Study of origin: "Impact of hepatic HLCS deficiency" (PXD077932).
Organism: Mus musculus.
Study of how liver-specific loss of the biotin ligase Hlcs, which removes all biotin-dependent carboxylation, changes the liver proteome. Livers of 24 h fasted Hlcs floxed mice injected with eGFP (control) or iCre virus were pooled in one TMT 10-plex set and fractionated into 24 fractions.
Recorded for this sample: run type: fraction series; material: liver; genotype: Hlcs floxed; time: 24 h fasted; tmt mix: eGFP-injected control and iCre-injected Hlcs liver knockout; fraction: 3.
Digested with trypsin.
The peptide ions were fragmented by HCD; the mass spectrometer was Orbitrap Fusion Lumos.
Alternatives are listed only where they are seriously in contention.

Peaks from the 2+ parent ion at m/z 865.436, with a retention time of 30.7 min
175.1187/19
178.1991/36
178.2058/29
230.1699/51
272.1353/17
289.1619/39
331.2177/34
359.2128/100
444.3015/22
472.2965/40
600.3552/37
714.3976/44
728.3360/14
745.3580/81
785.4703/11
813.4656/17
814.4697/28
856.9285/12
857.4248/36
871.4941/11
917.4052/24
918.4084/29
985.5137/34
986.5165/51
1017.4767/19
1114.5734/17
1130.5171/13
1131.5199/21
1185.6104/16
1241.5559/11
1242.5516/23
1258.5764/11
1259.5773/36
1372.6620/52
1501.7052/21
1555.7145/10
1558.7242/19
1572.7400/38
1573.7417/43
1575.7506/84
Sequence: (tmt)-EIQNVGDQAQENR
Confidence in the match: secure
Monoisotopic mass: 1728.8594 Da
Cleavages seen: 8 of 12
Protein: Polymeric immunoglobulin receptor (Pigr, O70570)
Position in protein: 615-627
Residues the ladder does not order: G6-D7, Q8-E11
Fragment assignments:
  175.1187 y1
  230.1699 tag ion
  272.1353 y2-NH3
  289.1619 y2
  331.2177 a1
  359.2128 b1
  444.3015 a2
  472.2965 b2
  600.3552 b3
  714.3976 b4
  728.3360 y6-NH3
  745.3580 y6
  785.4703 a5
  813.4656 b5
  856.9285 precursor-NH3²⁺
  917.4052 y8
  985.5137 b7
  1130.5171 y10
  1241.5559 y11-NH3
  1258.5764 y11